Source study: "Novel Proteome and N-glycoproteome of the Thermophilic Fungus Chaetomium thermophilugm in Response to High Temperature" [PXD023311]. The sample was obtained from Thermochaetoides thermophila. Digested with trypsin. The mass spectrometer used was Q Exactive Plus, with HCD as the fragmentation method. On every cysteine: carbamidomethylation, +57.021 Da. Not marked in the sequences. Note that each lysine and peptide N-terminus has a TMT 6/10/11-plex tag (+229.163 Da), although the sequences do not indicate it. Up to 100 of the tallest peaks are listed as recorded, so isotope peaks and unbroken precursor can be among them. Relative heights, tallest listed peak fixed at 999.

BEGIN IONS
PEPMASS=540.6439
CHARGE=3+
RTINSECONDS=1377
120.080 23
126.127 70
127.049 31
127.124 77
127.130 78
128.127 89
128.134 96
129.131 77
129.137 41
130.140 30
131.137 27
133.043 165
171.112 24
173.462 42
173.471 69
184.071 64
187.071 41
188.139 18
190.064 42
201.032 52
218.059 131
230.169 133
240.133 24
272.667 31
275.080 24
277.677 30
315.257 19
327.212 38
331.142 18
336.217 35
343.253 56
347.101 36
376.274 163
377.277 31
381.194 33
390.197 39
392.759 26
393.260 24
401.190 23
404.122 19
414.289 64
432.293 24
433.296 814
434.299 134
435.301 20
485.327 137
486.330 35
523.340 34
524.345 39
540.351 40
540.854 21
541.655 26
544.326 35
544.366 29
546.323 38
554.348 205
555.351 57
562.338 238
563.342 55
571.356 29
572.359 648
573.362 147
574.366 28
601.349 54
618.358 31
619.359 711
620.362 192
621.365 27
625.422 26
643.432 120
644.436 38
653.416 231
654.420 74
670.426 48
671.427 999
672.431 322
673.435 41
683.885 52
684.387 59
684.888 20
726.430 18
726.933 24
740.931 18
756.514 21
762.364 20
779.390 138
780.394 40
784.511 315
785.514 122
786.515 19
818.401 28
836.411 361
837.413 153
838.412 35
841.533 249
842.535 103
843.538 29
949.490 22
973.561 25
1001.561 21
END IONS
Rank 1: LAASVLGCGEGK
Probability: 99%
Modifications: only the fixed ones | Formula: C64[13C]8H124N16[15N]2O21S | Precursor mass error: -1.2 ppm | Matched intensity: 89% | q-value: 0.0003
Annotation: 126.127 = tag reporter, 127.124 = tag reporter, 127.130 = tag reporter, 128.127 = tag reporter, 128.134 = tag reporter, 129.131 = tag reporter, 129.137 = tag reporter, 130.140 = tag reporter, 131.137 = tag reporter, 133.043 = immonium C(cam), 171.112 = internal LG, 187.071 = internal GE, 190.064 = internal GC-CO, 218.059 = internal GC, 230.169 = tag ion, 272.667 = y3-H2O²⁺, 275.080 = internal GCG, 315.257 = a1, 331.142 = internal LGC, 343.253 = b1, 347.101 = internal CGE, 376.274 = y1, 377.277 = y1+i, 381.194 = y5-H2O²⁺, 390.197 = y5²⁺, 404.122 = internal GCGE, 414.289 = b2, 433.296 = y2, 434.299 = y2+i, 435.301 = y2+2i, 485.327 = b3, 486.330 = b3+i, 544.326 = y3-H2O, 544.366 = a4, 554.348 = b4-H2O, 555.351 = b4-H2O+i, 562.338 = y3, 563.342 = y3+i, 572.359 = b4, 573.362 = b4+i, 574.366 = b4+2i, 601.349 = y4-H2O, 619.359 = y4, 620.362 = y4+i, 621.365 = y4+2i, 643.432 = a5, 644.436 = a5+i, 653.416 = b5-H2O, 654.420 = b5-H2O+i, 671.427 = b5, 672.431 = b5+i, 673.435 = b5+2i, 756.514 = a6, 762.364 = y5-NH3, 779.390 = y5, 780.394 = y5+i, 784.511 = b6, 785.514 = b6+i, 786.515 = b6+2i, 818.401 = y6-H2O, 836.411 = y6, 837.413 = y6+i, 838.412 = y6+2i, 841.533 = b7, 842.535 = b7+i, 843.538 = b7+2i, 949.490 = y7, 973.561 = a8, 1001.561 = b8